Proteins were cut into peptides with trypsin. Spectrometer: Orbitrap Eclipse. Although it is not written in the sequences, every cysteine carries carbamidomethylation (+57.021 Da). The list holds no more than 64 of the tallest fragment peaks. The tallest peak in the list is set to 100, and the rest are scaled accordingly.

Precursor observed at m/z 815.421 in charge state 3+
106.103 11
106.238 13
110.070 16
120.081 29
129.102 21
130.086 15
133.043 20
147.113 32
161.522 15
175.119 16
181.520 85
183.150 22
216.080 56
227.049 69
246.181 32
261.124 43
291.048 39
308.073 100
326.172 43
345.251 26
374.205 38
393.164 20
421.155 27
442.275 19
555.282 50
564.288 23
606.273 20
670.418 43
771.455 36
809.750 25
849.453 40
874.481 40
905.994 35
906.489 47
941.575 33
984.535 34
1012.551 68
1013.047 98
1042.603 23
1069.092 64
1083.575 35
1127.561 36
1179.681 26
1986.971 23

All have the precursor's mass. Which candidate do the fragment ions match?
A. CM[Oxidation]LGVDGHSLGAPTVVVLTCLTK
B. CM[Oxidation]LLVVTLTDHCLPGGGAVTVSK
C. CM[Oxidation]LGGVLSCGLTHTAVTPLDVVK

It is C, CM[Oxidation]LGGVLSCGLTHTAVTPLDVVK. Matched ions (b and y): 5 for A, 5 for B and 14 for C.

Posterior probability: 99%
Peak assignments: immonium H 110.070, y1-H2O 129.102, y1-NH3 130.086, a1 133.043, y1 147.113, y2 246.181, b2 308.073, internal PLD 326.172, y3 345.251, a3 393.164, b3 421.155, y6 670.418, y7 771.455, prec-NH3+++ 809.750, y16++ 849.453, y17++ 905.994, y17++ M+1 906.489, y9 941.575, y20++ 1012.551, y20++ M+1 1013.047, y10 1042.603, y21++ 1069.092, y11 1179.681